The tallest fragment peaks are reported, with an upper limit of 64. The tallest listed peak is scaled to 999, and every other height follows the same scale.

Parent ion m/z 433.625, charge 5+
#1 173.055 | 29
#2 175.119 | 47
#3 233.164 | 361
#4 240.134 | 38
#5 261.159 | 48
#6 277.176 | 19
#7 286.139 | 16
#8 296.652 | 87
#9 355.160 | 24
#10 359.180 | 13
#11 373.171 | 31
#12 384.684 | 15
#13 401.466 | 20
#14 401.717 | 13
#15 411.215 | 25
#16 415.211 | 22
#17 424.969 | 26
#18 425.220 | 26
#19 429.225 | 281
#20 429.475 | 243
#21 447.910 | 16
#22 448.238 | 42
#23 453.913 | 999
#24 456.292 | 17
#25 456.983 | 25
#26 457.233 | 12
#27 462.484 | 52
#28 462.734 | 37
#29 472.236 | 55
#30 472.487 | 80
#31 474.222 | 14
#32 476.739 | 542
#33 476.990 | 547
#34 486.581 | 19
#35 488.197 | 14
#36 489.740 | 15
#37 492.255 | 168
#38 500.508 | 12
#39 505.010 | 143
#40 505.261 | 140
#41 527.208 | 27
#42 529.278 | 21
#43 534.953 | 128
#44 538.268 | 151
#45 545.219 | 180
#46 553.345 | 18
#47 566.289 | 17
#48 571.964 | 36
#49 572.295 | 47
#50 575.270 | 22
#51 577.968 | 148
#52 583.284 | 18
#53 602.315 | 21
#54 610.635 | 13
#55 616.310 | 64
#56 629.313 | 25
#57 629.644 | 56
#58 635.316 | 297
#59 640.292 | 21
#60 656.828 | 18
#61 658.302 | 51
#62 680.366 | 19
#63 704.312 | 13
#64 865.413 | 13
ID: FIGDEKDKRPGSLETC[Carbamidomethyl]RR
Certainty: 99%
PTMs: carbamidomethylation on C16 | Calculated monoisotopic mass: 2163.0855 Da | Explained intensity: 47% | Cleavages seen: 10 of 17 | Precursor neutral mass: 2163.089 Da | Residues whose order the peaks leave open: F1-I2, G3-D4, G11-E14, T15-R17
Fragment ions:
- 173.055: internal-GD
- 175.119: y1
- 233.164: a2
- 261.159: b2
- 286.139: internal-IGD
- 296.652: y4++
- 355.160: internal-DEK-H2O
- 359.180: y9+++
- 373.171: internal-DEK
- 411.215: y10+++
- 453.913: y11+++
- 474.222: y3-NH3
- 488.197: internal-DEKD
- 489.740: y8++
- 492.255: y12+++
- 534.953: y13+++
- 538.268: y9++
- 575.270: y4-NH3
- 577.968: y14+++
- 635.316: y16+++
- 656.828: b12-H2O++
- 680.366: y11++
- 704.312: y5-NH3

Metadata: The sample is from Homo sapiens. The sample: strain: HEK293T; material: cells. The proteins were cleaved with trypsin. The spectra were recorded with HCD fragmentation.